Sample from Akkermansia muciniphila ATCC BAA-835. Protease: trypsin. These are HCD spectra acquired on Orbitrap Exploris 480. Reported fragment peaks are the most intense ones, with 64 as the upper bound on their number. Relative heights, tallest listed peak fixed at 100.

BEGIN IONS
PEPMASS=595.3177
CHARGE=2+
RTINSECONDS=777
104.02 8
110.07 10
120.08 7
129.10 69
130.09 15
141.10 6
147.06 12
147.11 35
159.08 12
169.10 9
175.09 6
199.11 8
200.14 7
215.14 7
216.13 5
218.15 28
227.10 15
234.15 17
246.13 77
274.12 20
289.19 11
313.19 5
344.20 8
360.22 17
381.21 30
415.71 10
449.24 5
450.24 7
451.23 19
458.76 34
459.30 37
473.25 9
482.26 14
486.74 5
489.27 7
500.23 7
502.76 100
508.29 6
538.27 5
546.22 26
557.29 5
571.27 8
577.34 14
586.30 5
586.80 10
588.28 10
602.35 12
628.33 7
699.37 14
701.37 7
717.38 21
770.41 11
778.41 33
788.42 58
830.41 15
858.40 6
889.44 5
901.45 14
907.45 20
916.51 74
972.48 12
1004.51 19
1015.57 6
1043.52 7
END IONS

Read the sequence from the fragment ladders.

Precursor record: m/z 595.3177 | charge 2+ | neutral mass 1188.621 Da.

y fragments, read from the C-terminus, starting with one water and one proton (19.018):
y1 147.11: +128.09 = K
y2 218.15: +71.04 = A
y3 289.19: +71.04 = A
y4 360.22: +71.03 = A
y5 489.27: +129.05 = E
y6 602.35: +113.08 = L/I
y7 717.38: +115.03 = D
y8 788.42: +71.04 = A
y9 916.51: +128.09 = K
y10 1015.57: +99.06 = V
Whole peptide (MH+) minus the last y ion: 174.06 = a gap that may be A + C, or S + S (this step gives no order)

The b series is read from the N-terminus and starts from a proton (1.007):
b2 274.12: +273.11 = a gap that may be S + W (this step gives no order)
b4 473.25: +199.13 = a gap that may be A + K (this step gives no order)
b5 588.28: +115.03 = D
b6 701.37: +113.09 = L/I
b7 830.41: +129.04 = E
b8 901.45: +71.04 = A
b9 972.48: +71.03 = A
b10 1043.52: +71.04 = A
From the last b ion to the whole peptide (MH+ - H2O): 128.10 = K

Reading, N- to C-terminus: [174.06]VKADLEAAAK (unresolved stretches are given as masses). L is written for L/I.

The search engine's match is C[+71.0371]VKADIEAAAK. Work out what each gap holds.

Gap 174.06 -> C[+71.0371] (174.046)
Calculated mass 1188.617 Da; observed 1188.621 Da.

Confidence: 90%
Matched peaks: 246.13 a2, 916.51 y9, 129.10 y1-H2O, 788.42 y8, 147.11 y1, 458.76 y9 2+, 218.15 y2, 717.38 y7, 274.12 b2, 451.23 b8 2+, 360.22 y4, 130.09 y1-NH3, 830.41 b7, 901.45 b8, 699.37 y7-H2O, 147.06 a1, 972.48 b9, 602.35 y6, 289.19 y3, 770.41 y8-H2O, 415.71 b7 2+, 588.28 b5, 586.80 precursor-NH3 2+, 473.25 b4, 1043.52 b10, 450.24 y9-NH3 2+, 701.37 b6, 200.14 y2-H2O, 489.27 y5, 1015.57 y10, 508.29 y10 2+, 486.74 b9 2+